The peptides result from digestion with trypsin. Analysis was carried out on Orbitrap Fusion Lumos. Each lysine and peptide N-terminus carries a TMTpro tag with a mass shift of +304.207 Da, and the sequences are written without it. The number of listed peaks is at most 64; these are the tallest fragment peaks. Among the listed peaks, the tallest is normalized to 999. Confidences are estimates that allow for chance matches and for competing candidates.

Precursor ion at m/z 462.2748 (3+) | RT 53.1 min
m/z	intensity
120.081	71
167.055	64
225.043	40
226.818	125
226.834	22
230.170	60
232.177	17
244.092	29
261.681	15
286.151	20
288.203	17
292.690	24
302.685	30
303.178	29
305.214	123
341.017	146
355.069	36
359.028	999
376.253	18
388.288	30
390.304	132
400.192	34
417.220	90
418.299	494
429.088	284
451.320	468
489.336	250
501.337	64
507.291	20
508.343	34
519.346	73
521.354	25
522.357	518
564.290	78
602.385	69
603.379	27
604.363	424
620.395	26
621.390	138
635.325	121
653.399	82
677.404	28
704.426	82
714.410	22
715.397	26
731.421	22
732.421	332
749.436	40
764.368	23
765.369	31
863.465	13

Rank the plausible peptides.
IADQMAK - 0.99

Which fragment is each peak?
522.357 [y2] | 418.299 [b1] | 451.320 [y1] | 604.363 [b3] | 732.421 [b4] | 489.336 [b2] | 390.304 [a1] | 305.214 [cleaved tag] | 704.426 [a4] | 653.399 [y3] | 244.092 [int. DQ] | 715.397 [b4-17] | 714.410 [b4-18] | 261.681 [y2^2+] | 863.465 [b5]
Probable second peptide in the scan: ITTEAFNQR/3 at m/z 461.92, with 303.178 [y2] | 417.220 [y3] | 519.346 [b2] | 564.290 [y4] | 620.395 [b3] | 635.325 [y5] | 749.436 [b4] | 764.368 [y6]